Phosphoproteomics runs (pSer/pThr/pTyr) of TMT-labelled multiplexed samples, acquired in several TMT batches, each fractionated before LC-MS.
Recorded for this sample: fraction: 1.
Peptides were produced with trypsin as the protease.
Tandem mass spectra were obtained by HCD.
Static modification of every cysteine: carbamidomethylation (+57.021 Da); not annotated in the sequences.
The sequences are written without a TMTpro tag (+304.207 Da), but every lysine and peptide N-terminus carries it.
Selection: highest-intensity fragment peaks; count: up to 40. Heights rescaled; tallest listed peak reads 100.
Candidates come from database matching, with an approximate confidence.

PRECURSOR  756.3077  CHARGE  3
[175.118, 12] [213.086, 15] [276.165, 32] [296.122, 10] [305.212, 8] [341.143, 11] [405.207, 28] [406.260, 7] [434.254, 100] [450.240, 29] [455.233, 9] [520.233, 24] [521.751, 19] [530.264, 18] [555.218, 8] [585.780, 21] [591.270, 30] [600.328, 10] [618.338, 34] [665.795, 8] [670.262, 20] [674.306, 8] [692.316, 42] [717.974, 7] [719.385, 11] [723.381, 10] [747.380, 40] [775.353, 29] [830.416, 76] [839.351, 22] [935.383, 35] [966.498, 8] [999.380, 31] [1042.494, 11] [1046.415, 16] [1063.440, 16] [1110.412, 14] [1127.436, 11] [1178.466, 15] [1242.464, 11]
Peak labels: 175.118 (y1), 213.086 (PD internal), 276.165 (y2), 305.212 (cleaved tag), 341.143 (PDQ internal), 405.207 (y3), 406.260 (a1), 434.254 (b1), 520.233 (y4), 555.218 (y9-18^2), 591.270 (y5), 600.328 (b3-18), 618.338 (b3), 670.262 (y11^2), 674.306 (y6-18), 692.316 (y6), 719.385 (a4), 747.380 (b4), 775.353 (y7-64), 830.416 (b5-98), 839.351 (y7), 935.383 (y8-64), 999.380 (y8), 1042.494 (b7-98), 1063.440 (y9-64), 1110.412 (y9-17), 1127.436 (y9), 1178.466 (y10-64), 1242.464 (y10)
Match: EPSET(ph)PDQCM(ox)TADETR - near certain, 99%
Modifications: phosphorylation on T5 and oxidation on M10
Elemental formula: C80[13C]7H141N22[15N]2O40PS2
Monoisotopic mass: 2265.9091 Da
Bonds covered: 14 of 15
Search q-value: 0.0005
Order taken from the database: P2-S3